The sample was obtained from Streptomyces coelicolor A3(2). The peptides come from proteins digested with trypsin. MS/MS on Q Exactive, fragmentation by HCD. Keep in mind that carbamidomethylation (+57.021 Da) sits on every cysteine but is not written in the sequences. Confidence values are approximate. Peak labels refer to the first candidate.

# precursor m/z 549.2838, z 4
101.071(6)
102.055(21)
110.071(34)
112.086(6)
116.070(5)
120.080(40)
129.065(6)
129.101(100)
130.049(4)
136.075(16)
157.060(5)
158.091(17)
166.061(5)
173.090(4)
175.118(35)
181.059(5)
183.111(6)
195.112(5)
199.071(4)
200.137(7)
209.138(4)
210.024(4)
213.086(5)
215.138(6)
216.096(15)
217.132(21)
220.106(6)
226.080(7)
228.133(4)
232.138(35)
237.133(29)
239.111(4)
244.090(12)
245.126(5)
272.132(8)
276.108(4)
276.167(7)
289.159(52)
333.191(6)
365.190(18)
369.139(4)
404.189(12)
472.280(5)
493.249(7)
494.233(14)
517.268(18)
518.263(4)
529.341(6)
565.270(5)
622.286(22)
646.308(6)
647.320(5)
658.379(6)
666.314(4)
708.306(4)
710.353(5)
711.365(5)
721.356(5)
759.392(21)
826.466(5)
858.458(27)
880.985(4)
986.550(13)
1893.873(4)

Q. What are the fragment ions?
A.
175.118  y1
289.159  y2
404.189  y3
517.268  y4
646.308  y5
759.392  y6
858.458  y7
986.550  y8
237.133  b2
365.190  b3
493.249  b4
622.286  b5
721.356  b6
158.091  y1-NH3
272.132  y2-NH3
209.138  a2
216.096  internal-NE-CO
217.132  internal-PF-CO
226.080  internal-NE-H2O
244.090  internal-NE
245.126  internal-PF
276.167  internal-FK
101.071  immonium Q
102.055  immonium E
110.071  immonium H
112.086  immonium R-NH3
120.080  immonium F

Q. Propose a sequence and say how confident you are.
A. VHQQEVNEPFKVLELDNR (99%)

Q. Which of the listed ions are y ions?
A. y1, y2, y3, y4, y5, y6, y7 and y8.

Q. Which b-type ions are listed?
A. b2, b3, b4, b5 and b6.

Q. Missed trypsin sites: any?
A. No cut occurred after K11, so the count is 1.

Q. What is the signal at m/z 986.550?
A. m/z 986.550 represents y8, namely the last 8 residues (KVLELDNR), charge 1+.